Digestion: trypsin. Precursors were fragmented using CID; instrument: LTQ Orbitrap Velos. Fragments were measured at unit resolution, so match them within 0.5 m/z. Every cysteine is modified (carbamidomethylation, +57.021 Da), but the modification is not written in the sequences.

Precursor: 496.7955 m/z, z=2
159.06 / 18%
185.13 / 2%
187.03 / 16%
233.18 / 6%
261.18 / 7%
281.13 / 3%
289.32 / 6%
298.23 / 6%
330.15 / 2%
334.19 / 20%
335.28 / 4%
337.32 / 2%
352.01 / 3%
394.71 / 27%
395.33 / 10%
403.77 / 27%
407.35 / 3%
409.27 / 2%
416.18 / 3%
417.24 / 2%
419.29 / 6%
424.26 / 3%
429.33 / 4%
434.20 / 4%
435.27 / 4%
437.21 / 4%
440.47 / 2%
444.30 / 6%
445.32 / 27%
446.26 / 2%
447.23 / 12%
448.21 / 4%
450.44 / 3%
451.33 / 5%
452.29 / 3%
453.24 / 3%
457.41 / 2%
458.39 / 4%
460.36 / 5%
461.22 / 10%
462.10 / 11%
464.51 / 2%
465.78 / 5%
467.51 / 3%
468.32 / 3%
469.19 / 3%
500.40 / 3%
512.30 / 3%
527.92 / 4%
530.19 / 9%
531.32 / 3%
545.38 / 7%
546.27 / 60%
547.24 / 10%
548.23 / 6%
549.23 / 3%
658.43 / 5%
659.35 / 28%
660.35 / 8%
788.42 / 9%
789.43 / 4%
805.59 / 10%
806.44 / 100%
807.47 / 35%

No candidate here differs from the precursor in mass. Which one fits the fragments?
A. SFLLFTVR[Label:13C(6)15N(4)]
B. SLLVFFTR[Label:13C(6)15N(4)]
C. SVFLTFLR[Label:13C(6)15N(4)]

C (SVFLTFLR[Label:13C(6)15N(4)]). A count of matched b and y ions gives 3 for A, 2 for B and 13 for C.

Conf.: 99%
Peaks accounted for: y6 = 806.44, y4 = 546.27, y6 M+1 = 807.47, y5 = 659.35, y6^2+ = 403.77, y3 = 445.32, y6-H2O^2+ = 394.71, b3 = 334.19, a2 = 159.06, b2 = 187.03, b4 = 447.23, y4 M+1 = 547.24, b5-H2O = 530.19, y6-H2O = 788.42, y5 M+1 = 660.35, y2 = 298.23, b4 M+1 = 448.21, b5-H2O M+1 = 531.32, y2-NH3 = 281.13, y1 = 185.13, y3 M+1 = 446.26